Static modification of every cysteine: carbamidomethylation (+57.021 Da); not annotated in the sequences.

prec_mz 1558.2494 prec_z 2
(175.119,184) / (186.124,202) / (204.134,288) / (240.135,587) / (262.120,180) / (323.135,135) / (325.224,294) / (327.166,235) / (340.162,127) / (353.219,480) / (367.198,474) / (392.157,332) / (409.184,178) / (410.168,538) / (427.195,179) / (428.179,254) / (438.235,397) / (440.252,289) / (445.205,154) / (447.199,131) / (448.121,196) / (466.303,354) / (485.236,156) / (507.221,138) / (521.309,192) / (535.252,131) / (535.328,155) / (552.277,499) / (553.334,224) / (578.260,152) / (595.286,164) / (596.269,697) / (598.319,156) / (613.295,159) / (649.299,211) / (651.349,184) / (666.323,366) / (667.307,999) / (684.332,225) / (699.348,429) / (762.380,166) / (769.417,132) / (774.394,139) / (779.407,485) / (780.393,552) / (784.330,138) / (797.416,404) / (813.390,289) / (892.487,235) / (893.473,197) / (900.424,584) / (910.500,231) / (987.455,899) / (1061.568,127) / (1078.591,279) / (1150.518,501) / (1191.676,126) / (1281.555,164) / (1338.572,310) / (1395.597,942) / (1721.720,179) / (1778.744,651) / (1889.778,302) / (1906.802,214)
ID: QAGTSPAAILSVLQGYYGGMYSSNFNAYGK, confident
Mods: none | Calculated mass: 3114.4757 Da | Error: +2.7 ppm | Bonds covered: 20 of 29 | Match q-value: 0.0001 | Measured neutral mass: 3114.484 Da | Order not fixed by the main ion series: Q1-S5, P6-A7, S11-L13, G29-K30
Assignments: y2-H2O at 186.12; y2 at 204.13; PAA internal at 240.14; NF internal at 262.12; SPAA internal at 327.17; b4-H2O at 340.16; PAAI internal at 353.22; y3 at 367.20; b5-H2O at 427.20; b5-NH3 at 428.18; y4 at 438.24; b5 at 445.21; NFNA internal at 447.20; PAAIL internal at 466.30; y5-NH3 at 535.25; y5 at 552.28; PAAILS internal at 553.33; b7-H2O at 595.29; b7-NH3 at 596.27; b7 at 613.30; b8-H2O at 666.32; b8-NH3 at 667.31; b8 at 684.33; y6 at 699.35; a9 at 769.42; b9-H2O at 779.41; b9-NH3 at 780.39; b9 at 797.42; y7 at 813.39; b10-H2O at 892.49; b10-NH3 at 893.47; y8 at 900.42; b10 at 910.50; y9 at 987.46; b12-H2O at 1078.59; y10 at 1150.52; b13-H2O at 1191.68; y11 at 1281.56; y12 at 1338.57; y13 at 1395.60; y15 at 1721.72; y16 at 1778.74; y17-NH3 at 1889.78; y17 at 1906.80

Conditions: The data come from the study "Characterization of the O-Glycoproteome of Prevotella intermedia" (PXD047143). Species of origin: Prevotella intermedia ATCC 25611 = DSM 20706. Proteins were digested with trypsin. Note that the instrument was Orbitrap Fusion Lumos.